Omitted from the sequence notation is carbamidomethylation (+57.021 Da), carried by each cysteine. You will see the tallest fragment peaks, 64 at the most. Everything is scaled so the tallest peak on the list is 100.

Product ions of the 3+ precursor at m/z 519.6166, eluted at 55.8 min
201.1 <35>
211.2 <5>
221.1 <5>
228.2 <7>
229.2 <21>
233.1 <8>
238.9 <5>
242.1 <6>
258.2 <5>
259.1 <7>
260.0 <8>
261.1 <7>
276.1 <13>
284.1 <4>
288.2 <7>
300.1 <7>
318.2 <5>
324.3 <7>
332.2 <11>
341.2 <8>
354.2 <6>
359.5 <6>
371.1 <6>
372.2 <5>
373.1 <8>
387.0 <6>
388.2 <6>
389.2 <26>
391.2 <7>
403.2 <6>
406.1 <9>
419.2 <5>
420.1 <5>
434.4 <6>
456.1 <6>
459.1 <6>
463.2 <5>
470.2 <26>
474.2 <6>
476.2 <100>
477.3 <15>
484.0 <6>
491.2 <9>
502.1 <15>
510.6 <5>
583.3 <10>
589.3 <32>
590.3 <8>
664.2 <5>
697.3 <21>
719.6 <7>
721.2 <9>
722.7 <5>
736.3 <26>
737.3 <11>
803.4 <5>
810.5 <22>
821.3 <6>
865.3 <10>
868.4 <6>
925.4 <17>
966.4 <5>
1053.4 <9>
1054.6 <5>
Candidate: GLIGYSTEFLSLTR
Match probability: 0.99
Chemical formula: C71H113N17O22 | Share of listed intensity explained: 40% | From protein: Large ribosomal subunit assembly factor BipA (bipA, O07631) | Residues: 449-462
Assignments:
276.1: y2
389.2: y3
476.2: y4
589.3: y5
736.3: y6
865.3: y7
966.4: y8
1053.4: y9
284.1: b3
341.2: b4
821.3: b8
459.1: y4-NH3
477.3: y4 M+1
590.3: y5 M+1
737.3: y6 M+1
1054.6: y9 M+1

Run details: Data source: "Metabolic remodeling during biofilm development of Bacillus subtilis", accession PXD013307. The sample was sourced from Bacillus subtilis subsp. subtilis NCIB 3610 = ATCC 6051 = DSM 10. The sample: strain: NCIB 3610; material: pellicle biofilm cells; time: 28 h. The digesting enzyme was trypsin. Dissociation method: HCD. Low-resolution MS/MS; allow 0.5 m/z on fragment masses.